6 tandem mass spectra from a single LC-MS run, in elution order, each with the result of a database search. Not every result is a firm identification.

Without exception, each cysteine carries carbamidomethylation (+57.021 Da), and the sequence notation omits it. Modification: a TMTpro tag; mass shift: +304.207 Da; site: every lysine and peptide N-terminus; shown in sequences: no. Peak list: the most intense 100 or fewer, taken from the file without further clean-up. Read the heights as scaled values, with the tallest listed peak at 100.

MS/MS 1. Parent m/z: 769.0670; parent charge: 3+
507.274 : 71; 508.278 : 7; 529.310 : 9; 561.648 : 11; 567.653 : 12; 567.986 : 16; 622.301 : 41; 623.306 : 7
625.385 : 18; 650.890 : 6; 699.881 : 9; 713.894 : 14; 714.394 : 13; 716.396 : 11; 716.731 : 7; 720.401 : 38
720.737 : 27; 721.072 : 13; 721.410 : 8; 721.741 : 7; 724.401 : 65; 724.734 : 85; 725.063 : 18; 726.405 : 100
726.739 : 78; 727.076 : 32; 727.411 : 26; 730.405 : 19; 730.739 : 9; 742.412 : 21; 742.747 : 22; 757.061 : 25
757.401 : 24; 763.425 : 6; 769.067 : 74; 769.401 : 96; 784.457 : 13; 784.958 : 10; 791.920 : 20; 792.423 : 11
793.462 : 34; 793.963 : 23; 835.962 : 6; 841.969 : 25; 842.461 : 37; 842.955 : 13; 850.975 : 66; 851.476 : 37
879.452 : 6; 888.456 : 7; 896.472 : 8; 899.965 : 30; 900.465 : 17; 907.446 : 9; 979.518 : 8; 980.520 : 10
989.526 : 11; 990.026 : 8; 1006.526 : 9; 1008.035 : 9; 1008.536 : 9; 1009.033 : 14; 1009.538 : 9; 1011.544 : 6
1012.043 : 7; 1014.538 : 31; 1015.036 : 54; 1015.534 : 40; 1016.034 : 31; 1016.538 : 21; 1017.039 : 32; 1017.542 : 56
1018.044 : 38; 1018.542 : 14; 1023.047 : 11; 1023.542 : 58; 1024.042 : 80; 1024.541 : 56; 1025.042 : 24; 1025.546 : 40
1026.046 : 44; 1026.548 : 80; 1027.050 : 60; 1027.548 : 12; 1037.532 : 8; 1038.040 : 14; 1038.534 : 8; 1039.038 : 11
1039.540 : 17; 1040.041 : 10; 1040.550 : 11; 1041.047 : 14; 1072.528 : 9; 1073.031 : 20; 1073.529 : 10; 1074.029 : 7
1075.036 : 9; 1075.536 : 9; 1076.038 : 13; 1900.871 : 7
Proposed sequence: SDDRESKS[Phospho]SSSK
Certainty: 0.70
Not ruled out: SDDRESKSS[Phospho]SSK (0.30)
Peak assignments (best match): 769.401: precursor^3+ 13C | 769.067: precursor^3+ | 507.274: b2 | 850.975: y10-H3PO4^2+ | 622.301: b3 | 851.476: y10-H3PO4^2+ 13C | 793.462: y9-H3PO4^2+ | 899.965: y10^2+ | 793.963: y9-H3PO4^2+ 13C | 791.920: b9-H3PO4^2+ | 625.385: y3 | 900.465: y10^2+ 13C | 713.894: b7^2+ | 714.394: b7^2+ 13C | 792.423: b9-H3PO4^2+ 13C | 907.446: b5 | 699.881: y7^2+ | 508.278: b2 13C | 623.306: b3 13C | 650.890: y7-H3PO4^2+ | 879.452: a5

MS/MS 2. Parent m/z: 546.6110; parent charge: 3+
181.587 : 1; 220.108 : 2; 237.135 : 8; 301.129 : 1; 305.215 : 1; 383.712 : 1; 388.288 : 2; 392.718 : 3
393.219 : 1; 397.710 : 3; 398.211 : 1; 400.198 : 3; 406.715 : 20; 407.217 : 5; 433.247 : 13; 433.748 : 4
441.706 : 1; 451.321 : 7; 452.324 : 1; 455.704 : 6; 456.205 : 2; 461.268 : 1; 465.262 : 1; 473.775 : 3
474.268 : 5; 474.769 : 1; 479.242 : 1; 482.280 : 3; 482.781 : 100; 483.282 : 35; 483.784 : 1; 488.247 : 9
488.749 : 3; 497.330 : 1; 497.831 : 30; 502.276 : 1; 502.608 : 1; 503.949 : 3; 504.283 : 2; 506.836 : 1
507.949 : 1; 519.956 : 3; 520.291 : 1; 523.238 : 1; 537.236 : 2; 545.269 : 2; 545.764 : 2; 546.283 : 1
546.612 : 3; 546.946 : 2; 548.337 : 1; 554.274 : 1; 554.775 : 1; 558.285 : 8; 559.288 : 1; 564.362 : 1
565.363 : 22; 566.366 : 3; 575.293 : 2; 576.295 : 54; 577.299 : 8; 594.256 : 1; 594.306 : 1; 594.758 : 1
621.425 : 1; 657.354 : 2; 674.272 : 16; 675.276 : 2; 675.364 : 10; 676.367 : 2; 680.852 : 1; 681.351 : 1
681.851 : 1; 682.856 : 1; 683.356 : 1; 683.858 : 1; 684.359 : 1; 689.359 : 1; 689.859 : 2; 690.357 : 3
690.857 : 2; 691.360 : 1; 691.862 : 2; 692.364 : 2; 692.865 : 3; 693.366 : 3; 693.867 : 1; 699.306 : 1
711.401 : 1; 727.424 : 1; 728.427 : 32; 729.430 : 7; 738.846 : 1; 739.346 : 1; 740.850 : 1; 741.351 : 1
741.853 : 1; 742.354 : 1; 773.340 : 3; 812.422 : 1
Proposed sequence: S[Phospho]SDVHYNK
Certainty: 0.65
Not ruled out: SS[Phospho]DVHYNK (0.30)
Peak assignments (best match): 482.781: y5^2+ | 576.295: b3-H3PO4 | 483.282: y5^2+ 13C | 728.427: y3 | 565.363: y2 | 406.715: b5-H3PO4^2+ | 674.272: b3 | 433.247: y4^2+ | 675.364: b4-H3PO4 | 488.247: b6-H3PO4^2+ | 577.299: b3-H3PO4 13C | 237.135: int. VH | 729.430: y3 13C | 451.321: y1 | 455.704: b5^2+ | 474.268: y5-NH3^2+ | 407.217: b5-H3PO4^2+ 13C | 433.748: y4^2+ 13C | 400.198: int. VHY | 488.749: b6-H3PO4^2+ 13C | 773.340: b4 | 566.366: y2 13C | 546.612: precursor^3+ | 537.236: b6^2+ | 676.367: b4-H3PO4 13C | 675.276: b3 13C | 575.293: y7-NH3^2+ | 546.946: precursor^3+ 13C | 456.205: b5^2+ 13C | 474.769: y5-NH3^2+ 13C | 461.268: b2-H3PO4 | 812.422: b5-H3PO4 | 594.256: b7^2+ | 305.215: cleaved tag | 711.401: y3-NH3 | 452.324: y1 13C | 301.129: int. HY | 483.784: y5^2+ 13C2 | 548.337: y2-NH3 | 594.758: b7^2+ 13C

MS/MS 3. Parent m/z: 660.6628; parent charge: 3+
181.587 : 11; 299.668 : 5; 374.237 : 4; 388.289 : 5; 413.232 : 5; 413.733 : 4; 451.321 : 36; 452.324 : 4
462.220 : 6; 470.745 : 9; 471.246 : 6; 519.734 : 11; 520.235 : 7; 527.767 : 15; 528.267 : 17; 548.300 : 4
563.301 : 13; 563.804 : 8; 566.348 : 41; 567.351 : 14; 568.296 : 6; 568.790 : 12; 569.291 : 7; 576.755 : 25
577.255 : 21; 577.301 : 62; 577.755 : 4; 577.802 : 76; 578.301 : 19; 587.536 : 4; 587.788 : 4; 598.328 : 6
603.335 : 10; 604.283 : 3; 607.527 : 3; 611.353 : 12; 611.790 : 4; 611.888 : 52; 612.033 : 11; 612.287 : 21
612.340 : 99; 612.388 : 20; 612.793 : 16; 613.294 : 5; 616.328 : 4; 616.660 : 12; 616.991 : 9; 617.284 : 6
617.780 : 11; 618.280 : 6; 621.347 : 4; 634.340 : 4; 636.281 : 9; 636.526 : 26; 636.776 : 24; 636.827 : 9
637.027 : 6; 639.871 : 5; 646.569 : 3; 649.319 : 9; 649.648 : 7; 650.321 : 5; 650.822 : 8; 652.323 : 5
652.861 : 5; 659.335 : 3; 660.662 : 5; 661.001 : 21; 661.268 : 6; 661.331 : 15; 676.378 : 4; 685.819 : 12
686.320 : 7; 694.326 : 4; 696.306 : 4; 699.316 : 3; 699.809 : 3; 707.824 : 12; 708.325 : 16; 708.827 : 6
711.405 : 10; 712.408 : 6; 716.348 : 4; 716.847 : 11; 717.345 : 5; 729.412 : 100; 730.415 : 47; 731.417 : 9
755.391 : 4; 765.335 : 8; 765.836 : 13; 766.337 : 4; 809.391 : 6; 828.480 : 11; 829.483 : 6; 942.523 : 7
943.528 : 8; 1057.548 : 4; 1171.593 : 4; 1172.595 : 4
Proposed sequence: S[Phospho]SHINDNVYDK
Certainty: 0.85
Not ruled out: SS[Phospho]HINDNVYDK (0.10)
Formula: C70[13C]14H133N18[15N]4O30P | Cleavages seen: 8 of 10
Peak assignments (best match): 729.412: y3 | 577.802: b8-H3PO4^2+ 13C | 577.301: b8-H3PO4^2+ | 730.415: y3 13C | 566.348: y2 | 451.321: y1 | 576.755: b7^2+ | 577.255: b7^2+ 13C | 578.301: b8-H3PO4^2+ 13C2 | 528.267: b7-H3PO4^2+ 13C | 708.325: b9^2+ 13C | 527.767: b7-H3PO4^2+ | 567.351: y2 13C | 765.836: b10^2+ 13C | 707.824: b9^2+ | 617.780: b8-NH3^2+ | 828.480: y4 | 519.734: b6^2+ | 711.405: y3-H2O | 731.417: y3 13C2 | 470.745: b6-H3PO4^2+ | 765.335: b10^2+ | 943.528: y5 13C | 942.523: y5 | 520.235: b6^2+ 13C | 617.284: b8-H2O^2+ | 829.483: y4 13C | 618.280: b8-NH3^2+ 13C | 809.391: b4 | 471.246: b6-H3PO4^2+ 13C | 462.220: b5^2+ | 712.408: y3-H2O 13C | 598.328: b3-H3PO4 | 708.827: b9^2+ 13C2 | 413.232: b5-H3PO4^2+ | 299.668: b3-H3PO4^2+ | 660.662: precursor^3+ | 716.348: b10-H3PO4^2+ | 766.337: b10^2+ 13C2 | 413.733: b5-H3PO4^2+ 13C | 577.755: b7^2+ 13C2 | 1057.548: y6 | 1172.595: y7 13C | 696.306: b3 | 452.324: y1 13C | 1171.593: y7

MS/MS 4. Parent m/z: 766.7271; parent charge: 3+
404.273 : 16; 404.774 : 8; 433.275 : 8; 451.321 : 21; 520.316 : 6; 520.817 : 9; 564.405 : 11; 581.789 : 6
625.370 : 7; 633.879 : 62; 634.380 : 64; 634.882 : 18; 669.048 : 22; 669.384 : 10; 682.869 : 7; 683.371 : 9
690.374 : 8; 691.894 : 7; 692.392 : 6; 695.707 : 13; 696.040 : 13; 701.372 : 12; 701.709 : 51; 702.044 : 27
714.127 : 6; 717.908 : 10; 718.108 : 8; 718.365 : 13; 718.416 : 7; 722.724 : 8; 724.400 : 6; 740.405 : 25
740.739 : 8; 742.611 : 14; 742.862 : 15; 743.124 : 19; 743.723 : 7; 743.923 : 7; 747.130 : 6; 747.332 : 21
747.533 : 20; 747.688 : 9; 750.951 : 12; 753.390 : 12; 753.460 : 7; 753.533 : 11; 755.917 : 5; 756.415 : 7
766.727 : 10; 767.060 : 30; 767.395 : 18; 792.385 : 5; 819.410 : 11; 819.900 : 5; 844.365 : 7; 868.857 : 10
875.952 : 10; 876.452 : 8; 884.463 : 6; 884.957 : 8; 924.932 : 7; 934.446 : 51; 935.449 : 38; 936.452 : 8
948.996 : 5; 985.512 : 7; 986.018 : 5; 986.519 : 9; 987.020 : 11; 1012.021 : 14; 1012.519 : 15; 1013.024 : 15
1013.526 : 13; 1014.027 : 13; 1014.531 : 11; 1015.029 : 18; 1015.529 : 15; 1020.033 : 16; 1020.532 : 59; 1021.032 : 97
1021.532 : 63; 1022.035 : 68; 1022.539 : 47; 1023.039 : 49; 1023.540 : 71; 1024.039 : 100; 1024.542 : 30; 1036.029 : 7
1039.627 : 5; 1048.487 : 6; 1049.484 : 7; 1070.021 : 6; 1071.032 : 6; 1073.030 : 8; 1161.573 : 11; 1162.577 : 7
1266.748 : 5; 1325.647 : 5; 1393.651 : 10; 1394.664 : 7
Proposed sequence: QQEEDNLYS[Phospho]SRIK
Certainty: 0.85
Not ruled out: QQEEDNLYSS[Phospho]RIK (0.10)
Formula: C83[13C]14H159N22[15N]4O35P | Cleavages seen: 9 of 12
Peak assignments (best match): 634.380: y8-H3PO4^2+ 13C | 633.879: y8-H3PO4^2+ | 934.446: b5 | 935.449: b5 13C | 451.321: y1 | 634.882: y8-H3PO4^2+ 13C2 | 404.273: y4^2+ | 564.405: y2 | 1161.573: b7 | 819.410: b4 | 766.727: precursor^3+ | 1393.651: b9-H3PO4 | 683.371: y8^2+ 13C | 433.275: b1 | 404.774: y4^2+ 13C | 690.374: b3 | 936.452: b5 13C2 | 884.957: y12-H3PO4^2+ 13C | 682.869: y8^2+ | 756.415: y10-H3PO4^2+ 13C | 924.932: y12-NH3^2+ | 1162.577: b7 13C | 1394.664: b9-H3PO4 13C | 1049.484: b6 13C | 520.316: y6-H3PO4^2+ | 884.463: y12-H3PO4^2+ | 1048.487: b6 | 1039.627: y6-H3PO4 | 755.917: y10-H3PO4^2+ | 1266.748: y8-H3PO4

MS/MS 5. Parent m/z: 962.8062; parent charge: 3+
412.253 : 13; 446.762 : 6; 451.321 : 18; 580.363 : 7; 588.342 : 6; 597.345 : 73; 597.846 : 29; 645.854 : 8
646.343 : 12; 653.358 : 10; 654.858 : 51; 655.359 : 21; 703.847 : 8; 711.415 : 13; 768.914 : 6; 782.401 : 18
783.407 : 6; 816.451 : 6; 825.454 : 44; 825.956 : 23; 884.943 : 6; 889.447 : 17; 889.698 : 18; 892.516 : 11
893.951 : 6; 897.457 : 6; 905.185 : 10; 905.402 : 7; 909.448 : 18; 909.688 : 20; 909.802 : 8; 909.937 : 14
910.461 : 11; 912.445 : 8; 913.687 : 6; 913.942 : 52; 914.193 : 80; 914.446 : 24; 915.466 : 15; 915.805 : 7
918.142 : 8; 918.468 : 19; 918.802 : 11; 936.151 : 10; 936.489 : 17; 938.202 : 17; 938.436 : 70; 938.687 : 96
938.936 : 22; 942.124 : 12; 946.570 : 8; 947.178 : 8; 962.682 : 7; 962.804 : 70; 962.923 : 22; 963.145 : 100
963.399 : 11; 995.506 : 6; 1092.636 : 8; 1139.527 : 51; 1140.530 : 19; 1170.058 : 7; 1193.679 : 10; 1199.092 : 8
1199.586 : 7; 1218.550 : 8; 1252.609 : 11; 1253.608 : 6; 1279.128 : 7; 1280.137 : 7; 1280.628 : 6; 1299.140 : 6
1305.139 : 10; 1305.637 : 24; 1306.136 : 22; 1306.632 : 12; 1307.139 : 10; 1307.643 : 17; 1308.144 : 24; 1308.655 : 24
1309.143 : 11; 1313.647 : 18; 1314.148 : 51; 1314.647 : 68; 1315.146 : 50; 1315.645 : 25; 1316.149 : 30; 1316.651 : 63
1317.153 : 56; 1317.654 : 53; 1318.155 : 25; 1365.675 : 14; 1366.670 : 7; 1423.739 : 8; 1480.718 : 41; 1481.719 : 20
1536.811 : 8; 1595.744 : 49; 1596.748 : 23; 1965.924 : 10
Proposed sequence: SFNEQNDILDDTSLS[Phospho]SREK
Certainty: 0.70
Not ruled out: SFNEQNDILDDTSLSS[Phospho]REK (0.25)
Peak assignments (best match): 963.145: precursor^3+ 13C | 597.345: y8-H3PO4^2+ | 962.804: precursor^3+ | 654.858: y9-H3PO4^2+ | 1139.527: b7 | 1595.744: b11 | 825.454: y12-H3PO4^2+ | 1480.718: b10 | 597.846: y8-H3PO4^2+ 13C | 1596.748: b11 13C | 825.956: y12-H3PO4^2+ 13C | 655.359: y9-H3PO4^2+ 13C | 1481.719: b10 13C | 1140.530: b7 13C | 782.401: b4 | 451.321: y1 | 1365.675: b9 | 412.253: y4^2+ | 646.343: y8^2+ | 892.516: y5-H3PO4 | 1252.609: b8 | 1193.679: y8-H3PO4 | 653.358: b3 | 1965.924: b15-H3PO4 | 1092.636: y7-H3PO4 | 1199.092: y18-H3PO4^2+ | 1423.739: y10-H3PO4 | 1536.811: y11-H3PO4 | 703.847: y9^2+ | 1218.550: b18^2+ | 1366.670: b9 13C | 580.363: y2 | 1199.586: y18-H3PO4^2+ 13C | 1253.608: b8 13C | 783.407: b4 13C | 446.762: y5-H3PO4^2+ | 768.914: y11-H3PO4^2+

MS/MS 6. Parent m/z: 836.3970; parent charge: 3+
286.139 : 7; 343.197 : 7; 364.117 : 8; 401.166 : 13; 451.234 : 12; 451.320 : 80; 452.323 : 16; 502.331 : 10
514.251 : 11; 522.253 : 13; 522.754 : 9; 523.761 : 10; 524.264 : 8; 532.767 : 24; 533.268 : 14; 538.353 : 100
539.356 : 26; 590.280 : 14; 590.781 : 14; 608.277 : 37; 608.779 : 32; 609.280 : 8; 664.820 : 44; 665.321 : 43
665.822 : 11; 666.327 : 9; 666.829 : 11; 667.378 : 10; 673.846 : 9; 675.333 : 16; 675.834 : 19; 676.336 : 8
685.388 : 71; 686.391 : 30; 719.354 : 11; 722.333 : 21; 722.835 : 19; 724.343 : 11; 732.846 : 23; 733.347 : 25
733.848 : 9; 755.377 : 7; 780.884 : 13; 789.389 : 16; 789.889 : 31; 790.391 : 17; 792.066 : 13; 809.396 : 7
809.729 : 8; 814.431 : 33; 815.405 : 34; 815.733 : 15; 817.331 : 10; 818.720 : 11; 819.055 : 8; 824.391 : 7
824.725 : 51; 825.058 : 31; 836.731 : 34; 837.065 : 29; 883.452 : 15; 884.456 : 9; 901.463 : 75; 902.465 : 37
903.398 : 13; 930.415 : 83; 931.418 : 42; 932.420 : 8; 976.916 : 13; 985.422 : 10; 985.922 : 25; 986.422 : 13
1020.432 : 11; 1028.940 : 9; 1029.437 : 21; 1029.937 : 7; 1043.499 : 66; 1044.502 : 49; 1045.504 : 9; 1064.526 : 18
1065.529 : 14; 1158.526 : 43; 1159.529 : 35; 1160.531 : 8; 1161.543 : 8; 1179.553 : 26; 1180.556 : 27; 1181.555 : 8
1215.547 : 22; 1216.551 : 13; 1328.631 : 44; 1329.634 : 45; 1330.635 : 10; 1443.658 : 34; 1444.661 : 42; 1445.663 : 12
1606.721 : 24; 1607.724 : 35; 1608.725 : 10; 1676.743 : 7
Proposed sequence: TDS[Phospho]EILDGLDYSEM[Oxidation]SK
Certainty: 0.95
Not ruled out: T[Phospho]DSEILDGLDYSEM[Oxidation]SK (0.05)
Formula: C91[13C]14H170N19[15N]4O42PS | Cleavages seen: 12 of 15
Peak assignments (best match): 538.353: y2 | 930.415: b5 | 451.320: y1 | 901.463: y5 | 685.388: y3 | 1043.499: b6 | 1044.502: b6 13C | 1329.634: b9 13C | 1328.631: b9 | 1158.526: b7 | 1444.661: b10 13C | 931.418: b5 13C | 902.465: y5 13C | 1159.529: b7 13C | 1607.724: b11 13C | 1443.658: b10 | 814.431: y4 | 686.391: y3 13C | 1180.556: y7 13C | 539.356: y2 13C | 1179.553: y7 | 733.347: y10^2+ 13C | 532.767: y6^2+ | 1606.721: b11 | 732.846: y10^2+ | 1215.547: b8 | 675.834: y9^2+ 13C | 1064.526: y6 | 675.333: y9^2+ | 789.389: y11^2+ | 452.323: y1 13C | 883.452: y5-H2O | 590.280: y7^2+ | 1065.529: y6 13C | 533.268: y6^2+ 13C | 590.781: y7^2+ 13C | 1216.551: b8 13C | 401.166: int. DGLD | 451.234: y5^2+ | 1445.663: b10 13C2 | 719.354: b4-H3PO4 | 667.378: y3-H2O | 1330.635: b9 13C2 | 817.331: b4 | 1608.725: b11 13C2 | 523.761: y6-H2O^2+ | 1045.504: b6 13C2 | 884.456: y5-H2O 13C | 733.848: y10^2+ 13C2 | 676.336: y9^2+ 13C2 | 364.117: int. SEM[Oxidation] | 1181.555: y7 13C2 | 932.420: b5 13C2 | 1161.543: y7-H2O | 524.264: y6-H2O^2+ 13C | 1160.531: b7 13C2 | 343.197: y3^2+ | 286.139: int. LDG

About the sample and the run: The sample analysed here came from Plasmodium falciparum 3D7. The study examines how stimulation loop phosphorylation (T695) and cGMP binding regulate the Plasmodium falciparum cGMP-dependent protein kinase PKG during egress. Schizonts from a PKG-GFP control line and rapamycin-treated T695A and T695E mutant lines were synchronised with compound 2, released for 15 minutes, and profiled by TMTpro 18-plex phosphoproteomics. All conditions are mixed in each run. Saponin-lysed schizonts, urea extraction, LysC/trypsin digestion, TMTpro 18-plex labelling, SMOAC (TiO2 and Fe-NTA) phosphopeptide enrichment, high-pH reversed-phase fractionation; nanoLC on 50 cm EASY-Spray column, Orbitrap DDA with HCD MS2 and SPS MS3. Sample conditions: strain: 3D7; material: schizonts; treatment: compound 2 for 2 h then washout for 15 min; extract: phosphopeptides (SMOAC TiO2 and Fe-NTA), high pH reversed-phase fraction; tmt mix: PKG-GFP control, pkg T695A and pkg T695E lines (rapamycin treated), 3 biological x 2 technical replicates; fraction: 4. The peptides come from proteins digested with trypsin. The spectra come from Orbitrap Eclipse, and fragmentation was by CID.